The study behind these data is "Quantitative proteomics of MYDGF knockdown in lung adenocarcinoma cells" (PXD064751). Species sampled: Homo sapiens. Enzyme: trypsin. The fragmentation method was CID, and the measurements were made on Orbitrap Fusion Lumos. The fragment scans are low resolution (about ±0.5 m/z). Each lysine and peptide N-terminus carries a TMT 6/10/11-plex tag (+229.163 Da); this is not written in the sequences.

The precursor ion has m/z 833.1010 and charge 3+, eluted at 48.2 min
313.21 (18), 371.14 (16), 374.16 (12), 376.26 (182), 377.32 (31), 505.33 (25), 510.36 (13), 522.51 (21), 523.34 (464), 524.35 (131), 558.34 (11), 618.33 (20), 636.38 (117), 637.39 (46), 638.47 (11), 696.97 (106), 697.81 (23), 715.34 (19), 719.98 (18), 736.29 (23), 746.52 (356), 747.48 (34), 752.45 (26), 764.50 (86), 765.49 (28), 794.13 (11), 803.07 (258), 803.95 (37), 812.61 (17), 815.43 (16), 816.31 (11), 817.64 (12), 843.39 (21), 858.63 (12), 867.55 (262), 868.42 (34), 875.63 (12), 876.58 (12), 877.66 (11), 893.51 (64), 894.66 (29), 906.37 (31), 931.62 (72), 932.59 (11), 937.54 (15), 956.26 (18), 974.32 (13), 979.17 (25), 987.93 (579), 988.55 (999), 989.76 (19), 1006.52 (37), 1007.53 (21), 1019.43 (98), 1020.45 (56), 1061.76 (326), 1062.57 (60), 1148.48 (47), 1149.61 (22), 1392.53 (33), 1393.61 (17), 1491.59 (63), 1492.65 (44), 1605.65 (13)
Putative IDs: {"EM(ox)DDVAIEDEVLEQLFK": "99%"}
PTMs: oxidation on M2 | Calculated mass: 2496.2711 Da | Precursor mass error: +4.0 ppm | Cleavages seen: 11 of 16 | From protein: Nibrin (NBN, O60934) | Species: Homo sapiens | Measured neutral mass: 2496.281 Da | Residues the ladder does not order: E1-D4, V5-A6, D9-E10
Peak annotations: 987.93 is b15 2+; 523.34 is y2; 746.52 is b11 2+; 1061.76 is b16 2+; 867.55 is b13 2+; 803.07 is b12 2+; 376.26 is y1; 524.35 is y2 M+1; 636.38 is y3; 696.97 is b10 2+; 1019.43 is b7; 764.50 is y4; 931.62 is b14 2+; 893.51 is y5; 1491.59 is b11; 1020.45 is b7 M+1; 1148.48 is b8; 637.39 is y3 M+1; 1492.65 is b11 M+1; 1006.52 is y6; 1392.53 is b10; 906.37 is b6; 377.32 is y1 M+1; 894.66 is y5 M+1; 765.49 is y4 M+1; 505.33 is y2-H2O; 979.17 is b15-H2O 2+; 736.29 is b4; 1149.61 is b8 M+1; 1007.53 is y6 M+1; 1393.61 is b10 M+1